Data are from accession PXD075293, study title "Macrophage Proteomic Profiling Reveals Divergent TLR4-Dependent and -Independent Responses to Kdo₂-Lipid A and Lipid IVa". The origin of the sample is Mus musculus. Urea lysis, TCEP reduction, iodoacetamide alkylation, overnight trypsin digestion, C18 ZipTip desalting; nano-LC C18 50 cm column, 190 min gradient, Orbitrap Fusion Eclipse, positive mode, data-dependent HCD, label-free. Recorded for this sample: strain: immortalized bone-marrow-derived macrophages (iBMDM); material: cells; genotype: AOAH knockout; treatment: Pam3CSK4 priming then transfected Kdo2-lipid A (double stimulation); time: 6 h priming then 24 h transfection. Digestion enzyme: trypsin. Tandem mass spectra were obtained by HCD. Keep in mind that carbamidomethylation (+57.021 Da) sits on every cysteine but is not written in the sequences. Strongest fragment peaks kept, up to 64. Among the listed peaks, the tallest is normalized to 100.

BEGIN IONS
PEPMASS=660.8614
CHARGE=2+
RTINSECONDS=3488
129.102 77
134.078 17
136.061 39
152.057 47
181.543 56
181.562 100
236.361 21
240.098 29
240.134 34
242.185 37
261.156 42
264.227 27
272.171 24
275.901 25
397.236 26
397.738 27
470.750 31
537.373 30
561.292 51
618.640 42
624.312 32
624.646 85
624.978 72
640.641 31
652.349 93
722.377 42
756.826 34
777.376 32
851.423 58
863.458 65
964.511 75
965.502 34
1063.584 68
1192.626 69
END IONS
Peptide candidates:
  KEVLEYNALGGK, very strong, 99%
Modifications: none
Elemental formula: C59H97N15O19
Precursor error: -0.2 ppm
Share of listed intensity explained: 36%
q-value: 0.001
Protein: Farnesyl pyrophosphate synthase (Fdps, Q920E5)
Location: 46-57
Organism: Mus musculus
Residues the ladder does not order: Y6-L9, G10-K12
Peak assignments:
- 261.156: y3
- 722.377: y7
- 851.423: y8
- 964.511: y9
- 1063.584: y10
- 1192.626: y11
- 129.102: y1-H2O
- 240.134: b2-H2O
- 652.349: parent-NH3++